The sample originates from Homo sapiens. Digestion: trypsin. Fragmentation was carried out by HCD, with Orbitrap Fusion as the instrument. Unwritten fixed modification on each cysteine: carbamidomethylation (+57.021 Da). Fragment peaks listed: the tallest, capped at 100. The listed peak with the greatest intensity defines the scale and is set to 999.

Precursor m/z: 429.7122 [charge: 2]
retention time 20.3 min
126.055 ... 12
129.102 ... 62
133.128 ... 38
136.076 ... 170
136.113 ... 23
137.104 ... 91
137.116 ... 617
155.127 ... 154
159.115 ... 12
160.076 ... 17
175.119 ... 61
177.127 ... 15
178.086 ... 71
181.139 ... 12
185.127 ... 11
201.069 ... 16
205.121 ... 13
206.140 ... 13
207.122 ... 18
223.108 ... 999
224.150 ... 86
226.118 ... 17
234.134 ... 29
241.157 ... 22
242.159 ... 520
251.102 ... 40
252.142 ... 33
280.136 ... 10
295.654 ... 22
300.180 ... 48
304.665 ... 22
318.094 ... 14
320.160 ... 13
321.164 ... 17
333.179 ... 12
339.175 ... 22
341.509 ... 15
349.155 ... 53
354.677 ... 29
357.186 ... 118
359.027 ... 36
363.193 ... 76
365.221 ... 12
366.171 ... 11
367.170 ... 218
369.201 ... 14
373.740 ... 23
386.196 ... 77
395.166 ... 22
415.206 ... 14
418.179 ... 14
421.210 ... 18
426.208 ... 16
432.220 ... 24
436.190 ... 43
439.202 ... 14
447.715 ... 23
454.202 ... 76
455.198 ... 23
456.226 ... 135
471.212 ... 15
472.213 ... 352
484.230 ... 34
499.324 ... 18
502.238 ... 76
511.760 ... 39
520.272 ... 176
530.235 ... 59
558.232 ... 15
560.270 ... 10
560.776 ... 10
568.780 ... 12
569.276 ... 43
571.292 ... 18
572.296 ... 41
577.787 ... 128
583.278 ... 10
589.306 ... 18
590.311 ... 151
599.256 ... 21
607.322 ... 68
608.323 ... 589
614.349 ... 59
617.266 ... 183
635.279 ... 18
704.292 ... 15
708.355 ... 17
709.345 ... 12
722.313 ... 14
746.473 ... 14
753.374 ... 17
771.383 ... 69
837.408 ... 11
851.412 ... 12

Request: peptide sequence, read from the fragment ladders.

At charge 2+, a precursor m/z of 429.7122 gives a neutral mass of 857.410 Da.

y ladder, read from the C-terminal end, beginning with water plus a proton (19.018):
y1 155.127: +136.109 = K(+8.01)
y2 242.159: +87.032 = S
y3 357.186: +115.027 = D
y4 472.213: +115.027 = D
y5 608.323: +136.110 = K(+8.01)
y6 771.383: +163.060 = Y
Delta mass, final y ion to intact peptide (MH+): 87.03 = S

b series read N-terminus first; origin at a proton (1.007):
b2 251.102: +250.095 = a gap (could be S + Y, in either order)
b? 502.238: +251.136 = a gap, not read here
b? 617.266: +115.028 = D
b? 704.292: +87.026 = S
MH+ minus water minus the last b ion: 136.11 = K(+8.01)

Spectrum assigned to SYK[Label:13C(6)15N(2)]DDSK[Label:13C(6)15N(2)] (calc. 857.410 Da).

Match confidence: 0.99
Fragment assignments: {"immonium Y": 136.076, "y1-H2O": 137.116, "y1": 155.127, "a2": 223.108, "y2-H2O": 224.150, "y2": 242.159, "b2": 251.102, "int(K[Label:13C(6)15N(2)]D)": 252.142, "int(YK[Label:13C(6)15N(2)])": 300.180, "y5²⁺": 304.665, "int(DDS)": 318.094, "y3-H2O": 339.175, "y3": 357.186, "int(K[Label:13C(6)15N(2)]DD)": 367.170, "b3-H2O": 369.201, "y6²⁺": 386.196, "int(YK[Label:13C(6)15N(2)]D)": 415.206, "y4-H2O": 454.202, "y4": 472.213, "b4-H2O": 484.230, "b4": 502.238, "int(YK[Label:13C(6)15N(2)]DD)": 530.235, "y5-H2O": 590.311, "b5-H2O": 599.256, "y5": 608.323, "b5": 617.266, "b6": 704.292, "y6-H2O": 753.374, "y6": 771.383}